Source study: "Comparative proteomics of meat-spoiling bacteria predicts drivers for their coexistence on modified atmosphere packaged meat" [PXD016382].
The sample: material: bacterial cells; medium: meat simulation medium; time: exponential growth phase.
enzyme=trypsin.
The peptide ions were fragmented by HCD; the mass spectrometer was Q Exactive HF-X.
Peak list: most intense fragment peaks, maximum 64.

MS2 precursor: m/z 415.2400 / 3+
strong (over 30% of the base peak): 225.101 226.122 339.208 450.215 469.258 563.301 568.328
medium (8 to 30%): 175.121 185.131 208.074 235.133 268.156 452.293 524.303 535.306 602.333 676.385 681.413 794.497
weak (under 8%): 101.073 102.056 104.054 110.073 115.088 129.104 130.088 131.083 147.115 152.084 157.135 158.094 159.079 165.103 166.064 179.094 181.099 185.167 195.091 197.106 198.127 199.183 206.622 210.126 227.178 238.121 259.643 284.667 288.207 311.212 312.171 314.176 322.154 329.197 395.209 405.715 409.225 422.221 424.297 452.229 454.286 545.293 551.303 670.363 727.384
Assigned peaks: [(175.12, "y1"), (329.20, "y3"), (165.10, "y3++"), (206.62, "y4++"), (469.26, "y5"), (235.13, "y5++"), (568.33, "y6"), (284.67, "y6++"), (681.41, "y7"), (794.50, "y8"), (225.10, "b2"), (322.15, "b3"), (450.22, "b4"), (563.30, "b5"), (676.39, "b6"), (158.09, "y1-NH3"), (312.17, "y3-NH3"), (395.21, "y4-NH3"), (452.23, "y5-NH3"), (551.30, "y6-NH3"), (545.29, "b5-H2O"), (197.11, "a2"), (422.22, "a4"), (535.31, "a5"), (181.10, "internal T[-18.0106]P"), (198.13, "internal PQ-CO"), (199.18, "internal IL-CO"), (226.12, "internal PQ"), (227.18, "internal IL"), (238.12, "internal GT[-18.0106]P"), (339.21, "internal PQI"), (452.29, "internal PQIL"), (101.07, "immonium Q"), (110.07, "immonium H")]
Top candidate: SHPQILVGT[-18.0106]PGR
Probability correct: 90%
Mass error: +11.9 ppm | Explained intensity: 82% | Observed mass: 1242.698 Da